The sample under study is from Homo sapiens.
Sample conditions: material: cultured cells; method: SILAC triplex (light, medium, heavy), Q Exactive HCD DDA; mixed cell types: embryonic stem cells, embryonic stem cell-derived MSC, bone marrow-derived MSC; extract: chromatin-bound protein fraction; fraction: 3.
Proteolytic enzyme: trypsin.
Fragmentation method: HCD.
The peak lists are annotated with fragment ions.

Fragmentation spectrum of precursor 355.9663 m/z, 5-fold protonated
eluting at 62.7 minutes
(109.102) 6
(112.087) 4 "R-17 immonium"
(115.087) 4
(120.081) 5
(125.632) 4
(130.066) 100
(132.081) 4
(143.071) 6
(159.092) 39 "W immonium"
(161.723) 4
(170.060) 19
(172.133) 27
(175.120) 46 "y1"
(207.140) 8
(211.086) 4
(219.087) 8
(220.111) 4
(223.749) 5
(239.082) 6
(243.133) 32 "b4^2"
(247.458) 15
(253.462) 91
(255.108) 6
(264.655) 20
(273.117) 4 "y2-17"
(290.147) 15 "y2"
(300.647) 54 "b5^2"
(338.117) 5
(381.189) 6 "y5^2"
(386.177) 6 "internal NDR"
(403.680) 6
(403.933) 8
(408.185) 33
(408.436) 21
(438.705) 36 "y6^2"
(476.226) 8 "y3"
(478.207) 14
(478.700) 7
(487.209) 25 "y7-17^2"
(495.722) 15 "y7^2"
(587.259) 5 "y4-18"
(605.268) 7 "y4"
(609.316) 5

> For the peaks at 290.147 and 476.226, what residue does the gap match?
Delta = 186.079; match: tryptophan (W) (residue mass 186.079).

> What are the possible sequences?
1. RRGDDWNDREWDR 99%

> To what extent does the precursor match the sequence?
The calculated m/z equals 355.9650; accordingly, the error equals +3.8 ppm.

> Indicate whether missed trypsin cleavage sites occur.
n = 3; after R1, R2 and R9.

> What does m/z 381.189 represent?
You are looking at y5^2 at m/z 381.189, which corresponds to the last 5 residues (REWDR), charge 2+.